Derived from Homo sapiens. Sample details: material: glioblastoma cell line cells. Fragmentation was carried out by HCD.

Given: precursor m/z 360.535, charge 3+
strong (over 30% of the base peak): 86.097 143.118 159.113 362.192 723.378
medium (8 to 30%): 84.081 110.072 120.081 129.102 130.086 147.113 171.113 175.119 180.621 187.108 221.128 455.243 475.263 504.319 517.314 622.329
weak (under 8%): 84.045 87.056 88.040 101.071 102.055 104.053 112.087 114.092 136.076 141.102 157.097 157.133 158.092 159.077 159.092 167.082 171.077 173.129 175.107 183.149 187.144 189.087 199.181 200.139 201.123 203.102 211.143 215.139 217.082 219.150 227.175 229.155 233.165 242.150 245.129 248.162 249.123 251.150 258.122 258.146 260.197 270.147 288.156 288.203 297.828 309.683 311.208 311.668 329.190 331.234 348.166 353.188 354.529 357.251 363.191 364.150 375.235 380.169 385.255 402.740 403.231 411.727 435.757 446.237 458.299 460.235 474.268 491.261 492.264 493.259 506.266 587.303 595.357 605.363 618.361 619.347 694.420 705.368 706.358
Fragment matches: {"y1": 175.119, "y3^2": 180.621, "y4": 475.263, "y5": 622.329, "y5^2": 311.668, "y6": 723.378, "y6^2": 362.192, "y7^2": 411.727, "y8^2": 455.243, "b2": 171.113, "b3": 258.146, "y1-NH3": 158.092, "y6-H2O": 705.368, "y6-NH3": 706.358, "y6-H2O^2": 353.188, "y8-H2O^2": 446.237, "a2": 143.118, "p-H2O^3": 354.529, "int. SV-CO": 159.113, "int. LS-CO": 173.129, "int. SV": 187.108, "int. LS": 201.123, "int. TF-CO": 221.128, "int. TF": 249.123, "int. SVT-H2O": 270.147, "int. SVT": 288.156, "int. TFD": 364.150, "immonium K-NH3": 84.081, "immonium L/I": 86.097, "immonium D": 88.040, "immonium R-NH3": 112.087, "immonium F": 120.081}
Interpretation: GLSVTFDGKR (99%)
Calculated monoisotopic mass: 1078.5771 Da
Protein match: Actin-histidine N-methyltransferase (SETD3, Q86TU7)
Taxon: Homo sapiens
Observed mass: 1078.583 Da